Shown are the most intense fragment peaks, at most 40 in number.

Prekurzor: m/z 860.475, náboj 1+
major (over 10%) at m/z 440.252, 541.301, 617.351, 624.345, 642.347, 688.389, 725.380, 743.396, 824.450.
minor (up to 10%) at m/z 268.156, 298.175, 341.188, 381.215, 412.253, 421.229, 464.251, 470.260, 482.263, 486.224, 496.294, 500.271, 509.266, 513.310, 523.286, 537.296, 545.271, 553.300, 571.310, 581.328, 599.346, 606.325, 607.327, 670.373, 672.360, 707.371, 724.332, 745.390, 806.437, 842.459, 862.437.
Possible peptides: {"TAAPVTTTV": "confident"}
PTMs: none
Monoisotopic mass: 859.4651 Da
Explained intensity: 70%
Bonds covered: 6 of 8
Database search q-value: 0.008
Protein match: Sterol regulatory element-binding protein 1 (SREBF1, P36956)
Residues: 221-229
Protein's organism: Homo sapiens
Precursor neutral mass: 859.468 Da
Peak labels:
617.351: y6
688.389: y7
642.347: b7
440.252: b5
541.301: b6
725.380: b8-H2O
743.396: b8
500.271: int. PVTTT
298.175: int. PVT
842.459: precursor-H2O
670.373: y7-H2O
599.346: y6-H2O
523.286: b6-H2O
412.253: a5
513.310: a6
421.229: y4

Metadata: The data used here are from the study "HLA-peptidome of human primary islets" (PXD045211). Biological source: Homo sapiens. Sample details: material: pancreatic islets; clinical group: non-diabetic donor; treatment: none (untreated); extract: HLA class I-bound peptides (W6/32 immunoprecipitation). The experiment did not involve protease digestion of the sample. For these measurements the instrument was timsTOF SCP.